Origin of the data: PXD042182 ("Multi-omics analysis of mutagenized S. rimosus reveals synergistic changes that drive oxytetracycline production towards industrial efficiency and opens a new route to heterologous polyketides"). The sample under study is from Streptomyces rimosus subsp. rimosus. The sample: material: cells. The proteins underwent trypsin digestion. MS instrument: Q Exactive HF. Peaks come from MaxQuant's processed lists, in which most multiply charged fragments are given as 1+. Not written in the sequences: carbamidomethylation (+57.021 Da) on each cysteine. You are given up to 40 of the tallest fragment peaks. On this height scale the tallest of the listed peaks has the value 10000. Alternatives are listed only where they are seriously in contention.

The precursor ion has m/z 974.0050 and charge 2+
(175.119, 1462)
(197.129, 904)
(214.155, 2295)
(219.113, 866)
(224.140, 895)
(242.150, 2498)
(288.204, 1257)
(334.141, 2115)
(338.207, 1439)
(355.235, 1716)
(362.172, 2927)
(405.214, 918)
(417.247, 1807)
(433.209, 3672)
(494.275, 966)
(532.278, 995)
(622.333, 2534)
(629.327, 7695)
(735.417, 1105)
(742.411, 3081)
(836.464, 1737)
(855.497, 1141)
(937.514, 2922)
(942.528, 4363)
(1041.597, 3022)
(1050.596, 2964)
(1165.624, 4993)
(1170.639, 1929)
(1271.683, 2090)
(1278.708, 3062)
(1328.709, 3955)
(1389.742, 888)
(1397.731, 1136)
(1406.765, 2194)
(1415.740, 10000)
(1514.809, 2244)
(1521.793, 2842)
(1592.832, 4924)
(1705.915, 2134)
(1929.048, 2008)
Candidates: {"VDFAVSGTEVSIIPDELR": 0.99}
Mods: none; Chemical formula: C86H139N21O30; Calculated mass: 1945.9997 Da; Error: -2.2 ppm; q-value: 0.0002; Protein: Major membrane protein I (mmpI2, A0ABY3YUV1); Protein positions: 75-92; Protein's organism: Streptomyces rimosus; Neutral mass: 1945.995 Da; Residues the ladder does not order: V1-F3
Marked peaks:
(175.119, 1462) y1
(197.129, 904) unknown
(214.155, 2295) unknown
(219.113, 866) int FA
(224.140, 895) unknown
(242.150, 2498) unknown
(288.204, 1257) y2
(334.141, 2115) int DFA
(338.207, 1439) unknown
(355.235, 1716) unknown
(362.172, 2927) b3
(405.214, 918) a4
(417.247, 1807) y3
(433.209, 3672) b4
(494.275, 966) unknown
(532.278, 995) b5
(622.333, 2534) unknown
(629.327, 7695) y5
(735.417, 1105) unknown
(742.411, 3081) y6
(836.464, 1737) unknown
(855.497, 1141) y7
(937.514, 2922) unknown
(942.528, 4363) y8
(1041.597, 3022) y9
(1050.596, 2964) unknown
(1165.624, 4993) unknown
(1170.639, 1929) y10
(1271.683, 2090) y11
(1278.708, 3062) unknown
(1328.709, 3955) y12
(1389.742, 888) unknown
(1397.731, 1136) b14-H2O
(1406.765, 2194) unknown
(1415.740, 10000) b14
(1514.809, 2244) y14
(1521.793, 2842) unknown
(1592.832, 4924) unknown
(1705.915, 2134) unknown
(1929.048, 2008) unknown